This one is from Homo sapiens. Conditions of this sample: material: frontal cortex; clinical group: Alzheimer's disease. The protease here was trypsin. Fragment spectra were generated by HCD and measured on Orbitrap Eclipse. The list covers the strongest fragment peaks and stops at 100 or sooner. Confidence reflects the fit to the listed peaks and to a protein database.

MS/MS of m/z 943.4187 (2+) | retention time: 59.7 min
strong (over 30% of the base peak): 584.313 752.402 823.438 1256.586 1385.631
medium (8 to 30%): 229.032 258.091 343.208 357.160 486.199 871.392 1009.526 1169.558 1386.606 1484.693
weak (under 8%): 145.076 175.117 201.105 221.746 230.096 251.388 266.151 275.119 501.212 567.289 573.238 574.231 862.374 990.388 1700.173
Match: GSPC[Carbamidomethyl]VESC[Carbamidomethyl]WAPAPGSPAR
Estimated confidence: 99%
Mods: carbamidomethylation on C4 and carbamidomethylation on C8; Calculated monoisotopic mass: 1884.8247 Da; Precursor error: -1.0 ppm; Protein match: Calcium/calmodulin-dependent protein kinase kinase 2 (CAMKK2, Q96RR4); Residues: 558-575; Protein's organism: Homo sapiens
Annotated peaks: 175.117 is y1, 343.208 is y3, 584.313 is y6, 752.402 is y8, 823.438 is y9, 1009.526 is y10, 1169.558 is y11, 1256.586 is y12, 1385.631 is y13, 1484.693 is y14, 871.392 is y16(2+), 501.212 is b5, 567.289 is y6-NH3, 862.374 is y16-H2O(2+), 230.096 is internal-PC[Carbamidomethyl]-CO, 258.091 is internal-PC[Carbamidomethyl], 266.151 is internal-PAP, 357.160 is internal-PC[Carbamidomethyl]V, 486.199 is internal-PC[Carbamidomethyl]VE